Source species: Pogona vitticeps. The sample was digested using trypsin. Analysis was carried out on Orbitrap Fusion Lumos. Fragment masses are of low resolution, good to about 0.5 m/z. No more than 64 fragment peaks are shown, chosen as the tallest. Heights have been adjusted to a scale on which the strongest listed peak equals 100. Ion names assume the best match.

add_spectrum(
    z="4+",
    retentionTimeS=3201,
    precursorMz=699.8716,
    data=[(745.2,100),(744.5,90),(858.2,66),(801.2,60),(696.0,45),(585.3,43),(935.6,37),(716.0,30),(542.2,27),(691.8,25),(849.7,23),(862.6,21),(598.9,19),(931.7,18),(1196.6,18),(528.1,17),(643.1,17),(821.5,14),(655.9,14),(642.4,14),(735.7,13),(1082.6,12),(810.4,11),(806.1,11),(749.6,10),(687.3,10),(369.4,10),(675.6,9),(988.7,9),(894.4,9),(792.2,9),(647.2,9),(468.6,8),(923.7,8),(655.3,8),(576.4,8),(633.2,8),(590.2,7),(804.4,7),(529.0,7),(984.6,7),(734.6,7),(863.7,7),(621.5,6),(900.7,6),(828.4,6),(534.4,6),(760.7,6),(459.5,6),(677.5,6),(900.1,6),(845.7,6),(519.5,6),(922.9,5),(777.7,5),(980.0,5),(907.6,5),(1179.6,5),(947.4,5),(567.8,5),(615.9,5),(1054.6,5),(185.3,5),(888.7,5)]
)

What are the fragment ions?
* 585.3 = y10^2
* 642.4 = y11^2
* 716.0 = y12^2
* 744.5 = y13^2
* 801.2 = y14^2
* 534.4 = y14^3
* 858.2 = y15^2
* 931.7 = y16^2
* 621.5 = y16^3
* 988.7 = y17^2
* 810.4 = y23^3
* 900.1 = y25^3
* 369.4 = b3
* 677.5 = b7
* 734.6 = b8
* 821.5 = b9
* 935.6 = b10
* 468.6 = b10^2
* 1082.6 = b11
* 542.2 = b11^2
* 1196.6 = b12
* 598.9 = b12^2
* 655.3 = b13^2
* 792.2 = y14-H2O^2
* 1179.6 = b12-NH3
* 806.1 = b16-H2O^2
* 1054.6 = a11
* 862.6 = b17-H2O^2 or y24^3

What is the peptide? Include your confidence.
VLRPPGGGSNFNLGFDLPKEQQGGRR
How sure: 0.99

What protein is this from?
Jupiter microtubule associated homolog 1 (JPT1, A0A6J0UMN9), residues 20 to 45.

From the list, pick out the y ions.
y10, y11, y12, y13, y14, y15, y16, y17, y23 and y25.